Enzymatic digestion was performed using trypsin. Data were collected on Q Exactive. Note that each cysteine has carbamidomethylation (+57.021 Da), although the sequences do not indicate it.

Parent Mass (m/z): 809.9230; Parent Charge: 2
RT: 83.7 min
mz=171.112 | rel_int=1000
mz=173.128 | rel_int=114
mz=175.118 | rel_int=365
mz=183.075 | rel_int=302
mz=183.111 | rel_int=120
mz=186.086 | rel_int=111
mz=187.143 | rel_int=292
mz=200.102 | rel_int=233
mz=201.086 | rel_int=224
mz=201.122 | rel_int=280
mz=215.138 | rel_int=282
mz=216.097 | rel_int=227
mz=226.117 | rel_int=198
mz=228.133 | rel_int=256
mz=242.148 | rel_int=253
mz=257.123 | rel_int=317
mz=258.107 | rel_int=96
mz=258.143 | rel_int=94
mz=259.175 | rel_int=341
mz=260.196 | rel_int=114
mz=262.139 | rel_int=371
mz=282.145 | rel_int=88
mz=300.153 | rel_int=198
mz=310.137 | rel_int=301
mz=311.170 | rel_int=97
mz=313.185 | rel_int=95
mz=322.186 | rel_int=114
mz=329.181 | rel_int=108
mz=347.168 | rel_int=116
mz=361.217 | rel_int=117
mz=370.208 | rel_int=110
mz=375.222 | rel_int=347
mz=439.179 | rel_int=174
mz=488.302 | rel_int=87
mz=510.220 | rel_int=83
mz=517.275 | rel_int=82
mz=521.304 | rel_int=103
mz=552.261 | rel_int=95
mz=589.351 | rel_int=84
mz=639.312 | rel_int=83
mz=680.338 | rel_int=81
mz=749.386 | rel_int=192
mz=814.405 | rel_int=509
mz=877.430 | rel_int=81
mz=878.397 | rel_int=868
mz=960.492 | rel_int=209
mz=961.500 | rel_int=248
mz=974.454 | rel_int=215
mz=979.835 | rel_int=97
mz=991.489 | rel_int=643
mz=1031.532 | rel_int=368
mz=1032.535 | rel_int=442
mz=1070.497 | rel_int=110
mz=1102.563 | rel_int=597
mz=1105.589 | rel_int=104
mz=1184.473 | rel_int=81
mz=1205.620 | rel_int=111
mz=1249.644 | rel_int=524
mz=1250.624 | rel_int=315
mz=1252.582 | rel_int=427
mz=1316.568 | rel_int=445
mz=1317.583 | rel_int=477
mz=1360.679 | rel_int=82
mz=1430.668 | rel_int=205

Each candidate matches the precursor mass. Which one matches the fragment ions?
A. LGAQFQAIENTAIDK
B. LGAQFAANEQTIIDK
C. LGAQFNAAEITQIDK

Choice B, LGAQFAANEQTIIDK.

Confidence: 0.99
Marked peaks:
171.11	b2
242.15	b3
257.12	int GAQ
262.14	y2
347.17	int AQF
370.21	b4
375.22	y3
488.30	y4
517.28	b5
589.35	y5
680.34	y12-H2O++
960.49	y8
961.50	y8 isotope
1031.53	y9
1032.54	y9 isotope
1102.56	y10
1249.64	y11
1360.68	y12-NH3